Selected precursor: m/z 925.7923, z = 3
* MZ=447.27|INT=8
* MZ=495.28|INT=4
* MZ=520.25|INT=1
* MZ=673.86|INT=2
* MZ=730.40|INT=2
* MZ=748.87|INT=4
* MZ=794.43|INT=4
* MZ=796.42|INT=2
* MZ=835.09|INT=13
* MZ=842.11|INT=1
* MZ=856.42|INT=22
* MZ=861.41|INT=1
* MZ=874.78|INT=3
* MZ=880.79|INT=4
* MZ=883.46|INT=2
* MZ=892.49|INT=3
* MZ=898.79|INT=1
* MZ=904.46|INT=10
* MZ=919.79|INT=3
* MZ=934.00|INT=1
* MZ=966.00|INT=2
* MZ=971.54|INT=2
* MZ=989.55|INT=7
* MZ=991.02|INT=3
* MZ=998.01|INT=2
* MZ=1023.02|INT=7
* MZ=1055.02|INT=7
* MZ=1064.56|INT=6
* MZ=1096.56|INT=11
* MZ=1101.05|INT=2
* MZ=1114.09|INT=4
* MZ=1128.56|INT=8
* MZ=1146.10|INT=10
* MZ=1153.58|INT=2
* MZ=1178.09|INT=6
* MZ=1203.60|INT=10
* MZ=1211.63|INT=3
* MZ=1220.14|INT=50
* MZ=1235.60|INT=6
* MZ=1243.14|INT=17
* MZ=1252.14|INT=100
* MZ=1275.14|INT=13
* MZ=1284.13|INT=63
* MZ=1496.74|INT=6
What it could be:
1. AHPDVFNM[Oxidation]M[Oxidation]LQILEDGRLTDSKGR [fairly high]
Monoisotopic mass: 2774.3480 Da
Precursor mass error: +2.6 ppm
Intensity explained: 66%
Bonds covered: 11 of 23
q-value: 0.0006
Observed mass: 2774.355 Da
Residues the ladder does not order: A1-H2, M8-L10, L13-D15, G16-D20, S21-R24
Identified fragments:
1252.14,y_22-CH4SO²⁺
1284.13,y_22²⁺
856.42,y_22³⁺
1096.56,y_19-CH4SO²⁺
904.46,prec-CH4SO³⁺
1146.10,y_20-CH4SO²⁺
447.27,y_4
1128.56,y_19²⁺
1055.02,y_18²⁺
989.55,y_9
1023.02,y_18-CH4SO²⁺
1235.60,y_21²⁺
1178.09,y_20²⁺
495.28,y_9²⁺
794.43,y_14²⁺
919.79,prec-H2O³⁺
998.01,y_17²⁺
966.00,y_17-CH4SO²⁺
730.40,y_13²⁺
673.86,y_12²⁺
971.54,y_9-H2O
520.25,b_5

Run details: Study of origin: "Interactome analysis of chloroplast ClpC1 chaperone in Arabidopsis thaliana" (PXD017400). The material is from Arabidopsis thaliana. Conditions of this sample: material: rosette leaf, StrepTactin affinity eluate. Digestion was done with trypsin. Acquisition was done on Q Exactive.